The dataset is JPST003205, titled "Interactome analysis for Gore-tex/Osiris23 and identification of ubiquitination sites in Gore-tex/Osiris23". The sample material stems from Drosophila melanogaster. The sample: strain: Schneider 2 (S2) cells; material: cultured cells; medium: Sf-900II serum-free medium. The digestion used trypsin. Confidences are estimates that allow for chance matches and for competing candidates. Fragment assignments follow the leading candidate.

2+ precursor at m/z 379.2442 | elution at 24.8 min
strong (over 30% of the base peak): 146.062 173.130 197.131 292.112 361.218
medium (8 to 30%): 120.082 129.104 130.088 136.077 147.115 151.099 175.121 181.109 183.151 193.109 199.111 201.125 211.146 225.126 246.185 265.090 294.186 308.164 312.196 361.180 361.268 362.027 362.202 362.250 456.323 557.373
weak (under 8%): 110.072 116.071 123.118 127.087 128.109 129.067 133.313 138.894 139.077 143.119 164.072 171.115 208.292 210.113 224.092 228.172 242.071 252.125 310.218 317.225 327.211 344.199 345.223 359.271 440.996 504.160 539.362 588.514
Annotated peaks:
y1 +K: 147.12
y2 +V: 246.19
y3 +I: 359.27
y4 +P: 456.32
y5 +T: 557.37
b2 +SI: 201.13
y1-H2O: 129.10
y1-NH3: 130.09
y2-H2O: 228.17
y5-H2O: 539.36
a2: 173.13
internal-ITP-H2O: 294.19
internal-PIV: 310.22
internal-ITP: 312.20
Putative peptide: SITPIVK, 98%
Theoretical neutral mass: 756.4745 Da
Mass error: -0.9 ppm
Intensity explained: 32%
Bond coverage: 5 of 6
Measured neutral mass: 756.474 Da
Order not fixed by the main ion series: S1-I2